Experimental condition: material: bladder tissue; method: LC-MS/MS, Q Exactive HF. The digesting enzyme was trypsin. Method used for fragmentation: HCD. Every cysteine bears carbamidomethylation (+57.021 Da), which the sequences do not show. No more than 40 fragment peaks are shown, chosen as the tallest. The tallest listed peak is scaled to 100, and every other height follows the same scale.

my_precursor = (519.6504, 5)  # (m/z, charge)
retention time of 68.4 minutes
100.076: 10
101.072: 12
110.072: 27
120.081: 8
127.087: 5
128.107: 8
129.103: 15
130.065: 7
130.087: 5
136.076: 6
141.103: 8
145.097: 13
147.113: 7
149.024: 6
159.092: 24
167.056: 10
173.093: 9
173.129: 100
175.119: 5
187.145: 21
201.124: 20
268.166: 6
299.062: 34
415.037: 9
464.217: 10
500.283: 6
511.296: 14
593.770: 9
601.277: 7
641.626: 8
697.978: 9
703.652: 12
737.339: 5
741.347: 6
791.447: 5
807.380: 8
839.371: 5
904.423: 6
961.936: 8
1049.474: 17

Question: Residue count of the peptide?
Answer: Residue count: 23.

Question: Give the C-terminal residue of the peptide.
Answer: Lysine (K)

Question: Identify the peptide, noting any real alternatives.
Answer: TVATLWDGHAAVWHGYEVHGMEK
Assignment confidence: 0.99
Next best: -

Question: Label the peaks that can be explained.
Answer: 173.129 is a2; 110.072 is immonium H; 159.092 is immonium W; 201.124 is b2; 1049.474 is y9; 129.103 is y1-H2O; 145.097 is internal AT-CO; 703.652 is y18^3+; 464.217 is y4; 593.770 is y10^2+; 173.093 is internal AT; 807.380 is y14^2+; 961.936 is y17^2+; 641.626 is y17^3+; 147.113 is y1; 601.277 is y5; 741.347 is y19^3+; 136.076 is immonium Y; 904.423 is y16^2+; 130.087 is y1-NH3

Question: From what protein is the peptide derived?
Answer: DGAT1/2-independent enzyme synthesizing storage lipids (TMEM68, Q96MH6), residues 95 to 117.

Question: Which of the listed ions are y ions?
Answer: y1, y4, y5, y9, y10, y14, y16, y17, y18 and y19.

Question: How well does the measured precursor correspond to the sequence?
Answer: m/z (calc) = 519.6507; error = -0.6 ppm.